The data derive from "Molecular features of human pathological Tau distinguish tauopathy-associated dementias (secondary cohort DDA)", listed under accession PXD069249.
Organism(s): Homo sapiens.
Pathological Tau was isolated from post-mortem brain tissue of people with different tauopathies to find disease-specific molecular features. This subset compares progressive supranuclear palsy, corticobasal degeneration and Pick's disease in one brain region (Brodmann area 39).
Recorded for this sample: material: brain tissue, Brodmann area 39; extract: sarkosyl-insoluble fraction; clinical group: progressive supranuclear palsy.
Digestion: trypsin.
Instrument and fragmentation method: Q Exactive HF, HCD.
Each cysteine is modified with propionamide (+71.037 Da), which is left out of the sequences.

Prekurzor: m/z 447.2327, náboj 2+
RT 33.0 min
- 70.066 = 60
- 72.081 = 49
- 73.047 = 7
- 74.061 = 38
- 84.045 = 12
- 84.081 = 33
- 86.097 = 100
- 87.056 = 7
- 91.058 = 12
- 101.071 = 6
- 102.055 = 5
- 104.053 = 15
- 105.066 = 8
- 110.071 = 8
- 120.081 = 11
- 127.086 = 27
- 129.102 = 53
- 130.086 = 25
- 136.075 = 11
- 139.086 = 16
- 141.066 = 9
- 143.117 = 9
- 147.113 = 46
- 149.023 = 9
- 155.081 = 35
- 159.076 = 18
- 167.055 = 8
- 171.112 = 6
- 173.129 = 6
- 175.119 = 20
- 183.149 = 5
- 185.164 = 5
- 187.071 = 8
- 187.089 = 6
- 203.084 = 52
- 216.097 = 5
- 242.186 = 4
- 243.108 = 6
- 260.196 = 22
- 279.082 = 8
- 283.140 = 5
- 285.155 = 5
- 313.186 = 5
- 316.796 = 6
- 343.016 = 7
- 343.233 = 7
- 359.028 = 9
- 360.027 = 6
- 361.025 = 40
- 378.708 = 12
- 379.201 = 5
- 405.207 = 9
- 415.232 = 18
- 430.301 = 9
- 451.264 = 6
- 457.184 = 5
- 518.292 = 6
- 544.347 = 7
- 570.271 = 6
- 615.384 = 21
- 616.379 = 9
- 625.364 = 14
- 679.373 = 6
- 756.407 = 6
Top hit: M(+15.99)MANGILK
Estimated probability: 65%
Could also be: MM(+15.99)ANGILK (35%)
Positional isomers that this scan does not fully resolve.
Protein: Adenosylhomocysteinase (AHCY, P23526)
Position in protein: 167-174
Species: Homo sapiens
Neutral mass: 892.451 Da
Interpreted peaks for the first candidate: {"immonium K-NH3": 84.081, "immonium L/I": 86.097, "immonium N": 87.056, "immonium M": 104.053, "y1-H2O": 129.102, "y1-NH3": 130.086, "y1": 147.113, "y2-H2O": 242.186, "int ANG": 243.108, "y2": 260.196, "b2": 279.082, "int NGI": 285.155, "precursor-CH4SO 2+": 415.232, "y4": 430.301, "b5-CH4SO": 457.184, "y5": 544.347, "b6-CH4SO": 570.271, "y6": 615.384}